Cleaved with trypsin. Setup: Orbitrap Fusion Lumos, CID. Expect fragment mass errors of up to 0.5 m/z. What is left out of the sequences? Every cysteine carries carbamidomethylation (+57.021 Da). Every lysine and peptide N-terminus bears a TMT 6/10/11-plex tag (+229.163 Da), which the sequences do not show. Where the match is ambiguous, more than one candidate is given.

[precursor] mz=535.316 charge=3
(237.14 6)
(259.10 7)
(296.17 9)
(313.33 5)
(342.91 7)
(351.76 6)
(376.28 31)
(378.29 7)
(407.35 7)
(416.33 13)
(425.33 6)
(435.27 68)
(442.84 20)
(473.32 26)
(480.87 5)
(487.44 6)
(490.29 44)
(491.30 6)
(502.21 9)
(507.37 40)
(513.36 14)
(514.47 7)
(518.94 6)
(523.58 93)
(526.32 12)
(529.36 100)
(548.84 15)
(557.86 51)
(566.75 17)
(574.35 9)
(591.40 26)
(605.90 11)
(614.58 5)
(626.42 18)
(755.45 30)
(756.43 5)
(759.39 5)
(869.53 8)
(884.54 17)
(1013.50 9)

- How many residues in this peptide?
  Number of residues: 10.

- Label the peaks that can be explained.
  y3^2 296.17
y1 376.28
b5^2 378.29
y5-18^2 416.33
y5^2 425.33
b6^2 442.84
y2-17 473.32
y6-18^2 480.87
y2 490.29
y2+i 491.30
b7^2 507.37
b3 513.36
p-18^3 529.36
b8-18^2 548.84
b8^2 557.86
y3-17 574.35
y3 591.40
b9-18^2 605.90
b4 626.42
b5 755.45
b5+i 756.43
b6 884.54
b7 1013.50

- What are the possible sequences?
  LAVLEEETNK
Assignment confidence: confident, 99%
Next best: none found

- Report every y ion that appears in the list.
  y1, y2, y3 and y5.

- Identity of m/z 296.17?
  m/z 296.17 is due to y3^2, that is, the last 3 residues (TNK), charge 2+.